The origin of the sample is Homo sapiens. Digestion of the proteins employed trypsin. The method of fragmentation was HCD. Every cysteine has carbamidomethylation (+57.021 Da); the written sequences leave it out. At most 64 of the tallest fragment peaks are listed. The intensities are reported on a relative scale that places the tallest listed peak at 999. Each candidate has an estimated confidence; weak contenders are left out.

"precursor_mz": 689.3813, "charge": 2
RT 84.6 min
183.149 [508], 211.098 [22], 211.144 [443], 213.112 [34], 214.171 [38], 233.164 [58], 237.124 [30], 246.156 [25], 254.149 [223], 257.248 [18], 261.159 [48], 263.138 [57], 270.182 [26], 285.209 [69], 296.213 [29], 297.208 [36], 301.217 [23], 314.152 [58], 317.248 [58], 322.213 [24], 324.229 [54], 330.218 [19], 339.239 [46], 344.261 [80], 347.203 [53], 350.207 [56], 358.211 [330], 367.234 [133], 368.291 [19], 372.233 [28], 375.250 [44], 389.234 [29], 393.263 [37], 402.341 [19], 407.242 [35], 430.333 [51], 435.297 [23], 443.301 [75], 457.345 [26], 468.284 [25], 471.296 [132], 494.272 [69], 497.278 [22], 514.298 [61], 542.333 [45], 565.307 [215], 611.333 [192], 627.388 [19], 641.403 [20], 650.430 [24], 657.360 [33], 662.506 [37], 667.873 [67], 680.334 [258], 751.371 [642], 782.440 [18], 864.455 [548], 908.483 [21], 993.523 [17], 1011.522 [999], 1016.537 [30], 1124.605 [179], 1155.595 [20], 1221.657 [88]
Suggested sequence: [Carbamyl]-LPIFIADAFTAR
Probability correct: 0.99
PTMs: carbamylation on the N-terminus
Elemental formula: C65H100N16O17
Precursor error: +2.0 ppm
Explained intensity: 79%
Bonds covered: 10 of 11
From protein: Phenazine biosynthesis-like domain-containing protein (PBLD, P30039)
Observed mass: 1376.748 Da
Order taken from the database: A11-R12
Assigned peaks: 183.15 -> int PI-CO; 211.14 -> int PI; 233.16 -> int IF-CO; 246.16 -> y(2); 254.15 -> b(2); 261.16 -> int IF; 339.24 -> a(3); 347.20 -> y(3); 358.21 -> int PIF; 367.23 -> b(3); 471.30 -> int PIFI; 494.27 -> y(4); 514.30 -> b(4); 542.33 -> int PIFIA; 565.31 -> y(5); 611.33 -> y(11)++; 627.39 -> b(5); 657.36 -> int PIFIAD; 680.33 -> y(6); 751.37 -> y(7); 864.46 -> y(8); 1011.52 -> y(9); 1124.61 -> y(10); 1221.66 -> y(11)